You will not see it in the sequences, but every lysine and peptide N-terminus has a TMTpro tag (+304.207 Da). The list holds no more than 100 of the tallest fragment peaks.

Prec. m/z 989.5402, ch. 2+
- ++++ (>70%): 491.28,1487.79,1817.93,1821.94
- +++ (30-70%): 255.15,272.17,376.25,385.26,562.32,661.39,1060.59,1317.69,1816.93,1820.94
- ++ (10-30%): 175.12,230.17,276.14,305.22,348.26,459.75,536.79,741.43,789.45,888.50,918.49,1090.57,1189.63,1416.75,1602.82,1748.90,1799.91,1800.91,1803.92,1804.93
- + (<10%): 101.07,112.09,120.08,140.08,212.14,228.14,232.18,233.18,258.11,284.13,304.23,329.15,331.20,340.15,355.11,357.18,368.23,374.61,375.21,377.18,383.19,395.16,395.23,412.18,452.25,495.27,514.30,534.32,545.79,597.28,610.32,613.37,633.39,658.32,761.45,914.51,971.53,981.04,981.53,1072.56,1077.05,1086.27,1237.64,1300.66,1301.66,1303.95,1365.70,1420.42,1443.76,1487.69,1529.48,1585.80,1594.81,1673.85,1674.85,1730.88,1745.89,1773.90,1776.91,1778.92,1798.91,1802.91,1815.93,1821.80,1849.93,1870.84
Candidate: ADAVQEATFQVELPR
Confidence: 99%
Modified residues: only the fixed ones | Elemental formula: C81[13C]7H141N21[15N]2O28 | Precursor error: +8.4 ppm | Matched intensity: 58% | Bonds covered: 13 of 14 | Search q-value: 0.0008 | Source protein: Inter alpha-trypsin inhibitor, heavy chain 4 (Itih4, A6X935) | Protein positions: 61-75 | Species: Mus musculus
Assignments: 101.07 (imm. Q), 112.09 (imm. R-17), 120.08 (imm. F), 175.12 (y1), 228.14 (int VQ), 255.15 (y2-17), 258.11 (int QE), 272.17 (y2), 276.14 (int FQ), 305.22 (cleaved tag), 329.15 (int QEA), 348.26 (a1), 357.18 (int VQE), 368.23 (y3-17), 375.21 (int FQV), 376.25 (b1), 377.18 (int TFQ), 385.26 (y3), 491.28 (b2), 514.30 (y4), 534.32 (a3), 562.32 (b3), 613.37 (y5), 633.39 (a4), 661.39 (b4), 741.43 (y6), 761.45 (a5), 789.45 (b5), 888.50 (y7), 918.49 (b6), 1060.59 (y9), 1072.56 (b8-18), 1090.57 (b8), 1189.63 (y10), 1237.64 (b9), 1300.66 (y11-17), 1317.69 (y11), 1365.70 (b10), 1416.75 (y12), 1487.79 (y13), 1585.80 (y14-17), 1602.82 (y14)

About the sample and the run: The sample under study is from Mus musculus. Sample details: run type: fraction series; material: white adipose tissue; fraction: basic pH reverse phase fraction 26. Enzyme: trypsin. MS instrument: Q Exactive HF | fragmentation: HCD.